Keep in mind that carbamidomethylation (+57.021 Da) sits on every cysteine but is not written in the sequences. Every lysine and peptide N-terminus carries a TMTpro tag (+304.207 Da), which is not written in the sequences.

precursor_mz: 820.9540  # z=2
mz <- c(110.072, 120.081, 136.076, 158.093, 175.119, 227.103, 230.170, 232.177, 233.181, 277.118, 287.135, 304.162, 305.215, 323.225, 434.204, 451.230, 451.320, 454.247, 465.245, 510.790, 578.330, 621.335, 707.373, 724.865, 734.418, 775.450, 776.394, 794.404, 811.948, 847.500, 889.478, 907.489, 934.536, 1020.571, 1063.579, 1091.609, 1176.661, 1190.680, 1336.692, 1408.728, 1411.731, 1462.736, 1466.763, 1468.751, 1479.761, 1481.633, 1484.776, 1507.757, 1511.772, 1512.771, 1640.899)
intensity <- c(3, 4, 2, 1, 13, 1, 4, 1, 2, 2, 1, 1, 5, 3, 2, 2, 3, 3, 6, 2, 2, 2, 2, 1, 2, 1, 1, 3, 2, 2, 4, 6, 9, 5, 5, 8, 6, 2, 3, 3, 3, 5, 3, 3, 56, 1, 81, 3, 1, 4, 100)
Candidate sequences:
#1 CIESLLAVFQ[Deamidated]R (99%)
PTMs: deamidation on Q10; Elemental formula: C67[13C]7H122N16[15N]2O21S; Calculated mass: 1639.8928 Da; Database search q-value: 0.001; Source protein: Protein S100 (S100A11, A0A9F2PNF5); Protein positions: 15-25; Organism: Python bivittatus; Order not shown by the fragments: none
Matched peaks:
mz,ion
175.12,y1
304.16,y2
451.23,y3
621.34,y5
734.42,y6
847.50,y7
934.54,y8
1063.58,y9
1176.66,y10
465.25,b1
578.33,b2
707.37,b3
794.40,b4
907.49,b5
1020.57,b6
1091.61,b7
1190.68,b8
158.09,y1-NH3
287.14,y2-NH3
434.20,y3-NH3
776.39,b4-H2O
889.48,b5-H2O
811.95,prec-H2O++
1640.90,prec
120.08,F immonium
305.22,cleaved tag

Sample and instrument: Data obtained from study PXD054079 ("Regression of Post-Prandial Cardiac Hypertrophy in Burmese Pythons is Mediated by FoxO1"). organism=Python bivittatus. Digestion enzyme: trypsin. Which instrument? Q Exactive HF-X. Multiply charged fragments may be listed at their singly charged m/z, since the data were charge-deconvoluted.